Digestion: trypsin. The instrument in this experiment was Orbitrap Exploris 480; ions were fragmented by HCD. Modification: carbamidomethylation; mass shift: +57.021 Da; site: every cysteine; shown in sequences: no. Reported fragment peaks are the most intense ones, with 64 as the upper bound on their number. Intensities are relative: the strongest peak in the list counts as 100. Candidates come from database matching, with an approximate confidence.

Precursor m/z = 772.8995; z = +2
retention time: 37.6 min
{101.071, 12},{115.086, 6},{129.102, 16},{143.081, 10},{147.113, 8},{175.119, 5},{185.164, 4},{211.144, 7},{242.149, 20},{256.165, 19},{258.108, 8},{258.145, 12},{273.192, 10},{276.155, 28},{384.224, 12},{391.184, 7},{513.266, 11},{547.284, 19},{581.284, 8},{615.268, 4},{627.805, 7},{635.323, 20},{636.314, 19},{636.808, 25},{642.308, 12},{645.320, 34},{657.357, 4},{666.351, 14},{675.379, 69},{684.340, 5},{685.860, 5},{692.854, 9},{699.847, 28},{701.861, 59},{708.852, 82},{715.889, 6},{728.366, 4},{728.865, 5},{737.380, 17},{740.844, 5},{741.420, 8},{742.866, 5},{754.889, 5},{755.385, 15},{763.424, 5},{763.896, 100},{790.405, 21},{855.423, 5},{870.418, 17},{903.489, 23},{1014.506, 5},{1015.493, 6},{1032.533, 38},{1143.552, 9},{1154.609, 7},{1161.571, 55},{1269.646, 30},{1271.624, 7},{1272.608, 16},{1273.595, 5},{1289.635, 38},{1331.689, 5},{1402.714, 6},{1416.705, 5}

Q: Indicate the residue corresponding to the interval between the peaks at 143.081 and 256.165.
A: That is a gap of 113.084, so it matches leucine or isoleucine (L/I) (residue mass 113.084).

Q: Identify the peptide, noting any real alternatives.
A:
1. AAIQEELDKRDEK | very strong, 99%

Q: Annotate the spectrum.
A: 101.071 immonium Q, 115.086 a2, 129.102 y1-18, 143.081 b2, 147.113 y1, 242.149 internal IQ, 256.165 b3, 258.108 internal QE, 258.145 y2-18, 276.155 y2, 384.224 b4, 391.184 y3, 513.266 b5, 547.284 y4, 635.323 b11^2, 636.314 y10-18^2, 636.808 y10-17^2, 642.308 b6, 645.320 y10^2, 675.379 y5, 692.854 y11-18^2, 699.847 b12^2, 701.861 y11^2, 728.865 y12-17^2, 737.380 y12^2, 763.896 p-18^2, 790.405 y6, 870.418 b8, 903.489 y7, 1032.533 y8, 1154.609 b10, 1161.571 y9, 1269.646 b11, 1271.624 y10-18, 1272.608 y10-17, 1289.635 y10, 1402.714 y11

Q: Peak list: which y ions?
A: y1, y2, y3, y4, y5, y6, y7, y8, y9, y10, y11 and y12.

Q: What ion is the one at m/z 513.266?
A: The ion observed at m/z 513.266 is b5. It represents the first 5 residues (AAIQE), charge 1+.

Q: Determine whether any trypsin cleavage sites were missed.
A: The enzyme failed to cut after K9 and R10, giving a count of 2.